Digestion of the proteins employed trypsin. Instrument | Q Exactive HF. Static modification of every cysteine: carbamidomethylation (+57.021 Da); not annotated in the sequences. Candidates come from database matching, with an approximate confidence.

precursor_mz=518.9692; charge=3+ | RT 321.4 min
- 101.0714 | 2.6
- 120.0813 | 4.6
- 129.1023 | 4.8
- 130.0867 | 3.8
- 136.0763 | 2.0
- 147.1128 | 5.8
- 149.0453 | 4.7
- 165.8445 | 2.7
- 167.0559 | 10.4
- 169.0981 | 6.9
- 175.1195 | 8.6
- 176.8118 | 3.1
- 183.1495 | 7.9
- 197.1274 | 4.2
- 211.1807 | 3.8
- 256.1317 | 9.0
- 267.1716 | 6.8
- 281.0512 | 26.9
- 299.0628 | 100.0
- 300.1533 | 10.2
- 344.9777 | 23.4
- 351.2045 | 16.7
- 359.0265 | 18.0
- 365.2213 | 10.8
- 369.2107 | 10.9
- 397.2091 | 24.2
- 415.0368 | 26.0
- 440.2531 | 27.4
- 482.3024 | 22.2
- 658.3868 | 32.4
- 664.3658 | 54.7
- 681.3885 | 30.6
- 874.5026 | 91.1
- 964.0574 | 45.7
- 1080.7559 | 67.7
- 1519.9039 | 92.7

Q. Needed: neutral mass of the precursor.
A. 1553.886 Da, i.e. (m/z − 1.00728) × 3.

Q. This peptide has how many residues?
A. Its length is 15 residues.

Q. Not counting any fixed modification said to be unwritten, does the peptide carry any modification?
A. No, nothing to report.

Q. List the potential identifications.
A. APASLLQPLADIFAK
Reliability: confident
Alternative assignments: n/a

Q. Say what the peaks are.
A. 874.5026 -> y8 | 664.3658 -> y6 | 658.3868 -> y12^2 | 681.3885 -> b7 | 440.2531 -> b5 | 397.2091 -> internal-PLAD | 369.2107 -> internal-PASL | 365.2213 -> y3 | 300.1533 -> internal-LAD | 256.1317 -> internal-PAS | 169.0981 -> b2 | 147.1128 -> y1 | 129.1023 -> y1-H2O | 120.0813 -> imm. F | 130.0867 -> y1-NH3 | 101.0714 -> imm. Q

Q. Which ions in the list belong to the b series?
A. b2, b5 and b7.

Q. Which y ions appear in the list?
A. y1, y3, y6, y8 and y12.